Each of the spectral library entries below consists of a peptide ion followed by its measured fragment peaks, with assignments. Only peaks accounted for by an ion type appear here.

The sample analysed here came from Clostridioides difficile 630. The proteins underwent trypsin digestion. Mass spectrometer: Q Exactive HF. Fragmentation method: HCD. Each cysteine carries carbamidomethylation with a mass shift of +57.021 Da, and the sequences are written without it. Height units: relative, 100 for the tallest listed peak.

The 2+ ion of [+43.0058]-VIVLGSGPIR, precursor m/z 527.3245
* 115.087	26 = a1
* 143.081	24 = b1
* 175.119	15 = y1
* 185.166	12 = internal-IV-CO
* 213.160	12 = internal-IV
* 228.172	4 = a2
* 256.166	86 = b2
* 355.233	34 = b3
* 385.256	4 = y3
* 442.277	14 = y4
* 529.309	6 = y5
* 568.324	3 = y6-H2O
* 586.331	100 = y6
* 699.416	60 = y7
* 798.481	30 = y8
* 911.568	6 = y9
Certainty: fairly confident, 85%

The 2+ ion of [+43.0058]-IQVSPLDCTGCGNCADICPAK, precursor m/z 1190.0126
* 101.072	13 = imm. Q
* 129.103	37 = a1
* 130.087	8 = y1-NH3
* 147.113	9 = y1
* 157.098	14 = b1
* 285.156	100 = b2
* 315.167	10 = internal-QVS
* 315.204	72 = y3
* 326.171	15 = internal-PLD
* 384.223	37 = b3
* 458.207	12 = y4-NH3
* 471.258	8 = b4
* 475.235	50 = y4
* 588.320	12 = y5
* 703.342	10 = y6
* 954.892	12 = y17++
* 1105.482	13 = y10
* 1322.522	27 = y12
Certainty: fairly confident, 90%

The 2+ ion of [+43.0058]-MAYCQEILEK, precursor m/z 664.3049
* 101.072	6 = imm. Q
* 102.055	3 = imm. E
* 104.053	64 = imm. M
* 129.103	26 = y1-H2O
* 130.086	19 = y1-NH3
* 133.043	14 = imm. C(cam)
* 136.076	100 = imm. Y
* 147.059	35 = a1
* 147.113	31 = y1
* 175.054	82 = b1
* 207.113	13 = internal-AY-CO
* 215.140	9 = internal-EI-CO
* 235.107	5 = internal-AY
* 243.135	13 = internal-EI
* 246.091	43 = b2
* 258.112	6 = internal-QE
* 258.145	24 = y2-H2O
* 276.156	13 = y2
* 289.097	15 = internal-CQ
* 324.102	12 = internal-YC
* 371.193	4 = internal-QEI
* 389.239	30 = y3
* 395.142	4 = internal-AYC
* 409.158	4 = b3
* 418.138	21 = internal-CQE
* 460.232	6 = y7++
* 502.326	14 = y4
* 531.226	14 = internal-CQEI
* 581.203	10 = internal-YCQE
* 631.370	18 = y5
* 742.400	15 = y6-NH3
* 759.429	24 = y6
* 902.432	4 = y7-NH3
* 919.459	48 = y7
* 1082.519	25 = y8
* 1153.570	25 = y9
Certainty: fairly confident, 90%

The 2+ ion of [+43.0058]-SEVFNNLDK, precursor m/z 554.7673
* 102.055	14 = imm. E
* 120.081	100 = imm. F
* 129.103	18 = y1-H2O
* 130.087	9 = y1-NH3
* 131.046	2 = b1
* 147.113	16 = y1
* 242.076	17 = b2-H2O
* 260.088	27 = b2
* 342.180	2 = internal-NNL
* 359.154	2 = b3
* 361.186	2 = internal-VFN
* 375.224	3 = y3
* 376.163	6 = internal-FNN
* 472.235	2 = y4-NH3
* 489.263	2 = y4
* 586.288	2 = y5-NH3
* 602.262	3 = b5-H2O
* 603.310	8 = y5
* 733.359	2 = y6-NH3
* 750.380	30 = y6
* 832.428	2 = y7-NH3
* 849.441	11 = y7
* 960.462	7 = y8-H2O
* 978.483	2 = y8
Certainty: fairly confident, 90%